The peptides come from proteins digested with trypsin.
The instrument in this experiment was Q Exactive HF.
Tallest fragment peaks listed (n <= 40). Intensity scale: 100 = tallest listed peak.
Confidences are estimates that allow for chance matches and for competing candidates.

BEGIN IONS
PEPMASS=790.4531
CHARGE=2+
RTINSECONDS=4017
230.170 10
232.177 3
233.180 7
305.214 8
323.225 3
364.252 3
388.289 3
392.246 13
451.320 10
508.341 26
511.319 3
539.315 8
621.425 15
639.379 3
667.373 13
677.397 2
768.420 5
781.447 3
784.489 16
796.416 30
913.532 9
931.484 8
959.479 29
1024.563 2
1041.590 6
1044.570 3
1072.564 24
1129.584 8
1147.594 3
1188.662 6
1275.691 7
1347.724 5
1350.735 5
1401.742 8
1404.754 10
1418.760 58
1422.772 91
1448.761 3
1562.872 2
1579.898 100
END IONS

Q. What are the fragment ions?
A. cleaved tag = 305.21 | a1 = 364.25 | b1 = 392.25 | y1 = 451.32 | y2 = 508.34 | a2 = 511.32 | b2 = 539.32 | y3 = 621.43 | a3 = 639.38 | b3 = 667.37 | a4 = 768.42 | precursor-H2O 2+ = 781.45 | y4 = 784.49 | b4 = 796.42 | y5 = 913.53 | a5 = 931.48 | b5 = 959.48 | y6-NH3 = 1024.56 | y6 = 1041.59 | a6 = 1044.57 | b6 = 1072.56 | b7 = 1129.58 | y7 = 1188.66 | precursor = 1579.90

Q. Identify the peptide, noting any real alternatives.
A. (+304.21)-SFQEYLGK(+304.21)
Confidence: secure

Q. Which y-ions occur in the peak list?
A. y1, y2, y3, y4, y5, y6 and y7.

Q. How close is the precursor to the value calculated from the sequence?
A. The error is +0.9 ppm, given a calculated m/z of 790.4524.